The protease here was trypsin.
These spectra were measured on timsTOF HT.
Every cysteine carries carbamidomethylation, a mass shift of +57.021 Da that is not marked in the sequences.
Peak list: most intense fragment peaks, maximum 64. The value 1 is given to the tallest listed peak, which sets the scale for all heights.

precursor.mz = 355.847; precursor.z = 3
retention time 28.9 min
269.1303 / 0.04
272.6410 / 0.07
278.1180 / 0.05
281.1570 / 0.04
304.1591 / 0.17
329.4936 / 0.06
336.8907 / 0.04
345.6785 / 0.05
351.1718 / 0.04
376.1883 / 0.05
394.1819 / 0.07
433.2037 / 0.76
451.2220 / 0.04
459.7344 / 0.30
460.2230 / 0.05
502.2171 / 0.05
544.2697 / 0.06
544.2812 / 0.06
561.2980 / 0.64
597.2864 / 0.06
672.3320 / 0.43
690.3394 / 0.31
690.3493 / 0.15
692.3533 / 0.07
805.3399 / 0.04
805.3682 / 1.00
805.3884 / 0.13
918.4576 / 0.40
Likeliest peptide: FLDEKEER (99%)
Bonds covered: 6 of 7
Peak annotations: y2+ = 304.1591; y3+ = 433.2037; y4+ = 561.2980; y4++ = 281.1570; y5+ = 690.3394; y5++ = 345.6785; y6+ = 805.3682; y6+++ = 269.1303; y7+ = 918.4576; y7++ = 459.7344; b3+ = 376.1883; y4-NH3+ = 544.2697; y4-NH3++ = 272.6410; y5-H2O+ = 672.3320; y6-H2O++ = 394.1819; y7-NH3++ = 451.2220; DEKE internal = 502.2171